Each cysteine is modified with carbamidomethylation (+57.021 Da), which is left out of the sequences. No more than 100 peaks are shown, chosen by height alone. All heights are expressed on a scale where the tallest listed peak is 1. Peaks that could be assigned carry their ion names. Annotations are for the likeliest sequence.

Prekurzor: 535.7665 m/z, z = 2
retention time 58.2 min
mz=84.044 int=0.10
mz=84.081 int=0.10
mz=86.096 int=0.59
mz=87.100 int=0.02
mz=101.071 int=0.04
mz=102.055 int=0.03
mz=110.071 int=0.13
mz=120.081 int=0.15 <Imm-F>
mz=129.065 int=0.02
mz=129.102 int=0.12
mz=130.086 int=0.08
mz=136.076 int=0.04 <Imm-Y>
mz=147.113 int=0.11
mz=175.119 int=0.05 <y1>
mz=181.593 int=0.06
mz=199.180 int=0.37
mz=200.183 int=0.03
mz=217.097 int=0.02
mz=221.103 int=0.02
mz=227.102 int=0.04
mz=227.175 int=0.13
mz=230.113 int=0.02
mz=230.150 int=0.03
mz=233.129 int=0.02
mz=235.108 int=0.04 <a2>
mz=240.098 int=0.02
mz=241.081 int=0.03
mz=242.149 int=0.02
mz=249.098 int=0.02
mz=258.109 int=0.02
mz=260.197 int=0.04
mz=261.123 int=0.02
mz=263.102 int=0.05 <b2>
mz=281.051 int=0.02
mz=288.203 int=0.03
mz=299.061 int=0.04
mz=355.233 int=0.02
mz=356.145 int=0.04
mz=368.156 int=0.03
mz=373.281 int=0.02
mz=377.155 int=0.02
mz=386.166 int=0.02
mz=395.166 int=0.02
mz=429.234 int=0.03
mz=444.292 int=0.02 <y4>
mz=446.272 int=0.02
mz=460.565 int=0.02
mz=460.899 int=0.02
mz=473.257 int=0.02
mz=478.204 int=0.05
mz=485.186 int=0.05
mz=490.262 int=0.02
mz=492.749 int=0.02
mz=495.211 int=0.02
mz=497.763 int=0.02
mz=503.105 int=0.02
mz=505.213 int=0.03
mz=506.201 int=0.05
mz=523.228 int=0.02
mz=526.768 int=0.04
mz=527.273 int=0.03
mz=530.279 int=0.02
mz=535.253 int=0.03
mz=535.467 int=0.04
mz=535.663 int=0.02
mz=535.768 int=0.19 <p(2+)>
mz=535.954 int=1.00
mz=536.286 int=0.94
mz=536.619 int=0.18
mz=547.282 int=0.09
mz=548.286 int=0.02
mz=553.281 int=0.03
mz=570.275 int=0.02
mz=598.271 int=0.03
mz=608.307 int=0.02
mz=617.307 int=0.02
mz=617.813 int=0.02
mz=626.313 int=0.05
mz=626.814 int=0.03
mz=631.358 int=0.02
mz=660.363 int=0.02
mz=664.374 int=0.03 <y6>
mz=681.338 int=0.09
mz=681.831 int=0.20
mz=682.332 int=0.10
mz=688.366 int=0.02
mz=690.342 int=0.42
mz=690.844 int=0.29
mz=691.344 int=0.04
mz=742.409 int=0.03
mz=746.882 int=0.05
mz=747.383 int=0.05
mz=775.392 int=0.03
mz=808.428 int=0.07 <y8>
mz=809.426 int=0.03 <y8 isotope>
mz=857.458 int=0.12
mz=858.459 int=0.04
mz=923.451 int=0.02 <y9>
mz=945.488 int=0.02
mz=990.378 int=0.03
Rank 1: FDGSGYAVVR (confidence 0.80)
Neutral mass: 1069.518 Da

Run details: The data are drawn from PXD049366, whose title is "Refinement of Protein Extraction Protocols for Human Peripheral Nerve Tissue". Sample: Homo sapiens. The sample: material: sural nerve tissue, fresh frozen; extract: RIPA buffer then 8 M urea, Bullet Blender; dose: 4700 µg tissue. Digestion: trypsin. Spectra were acquired by HCD fragmentation; the instrument was Orbitrap Eclipse.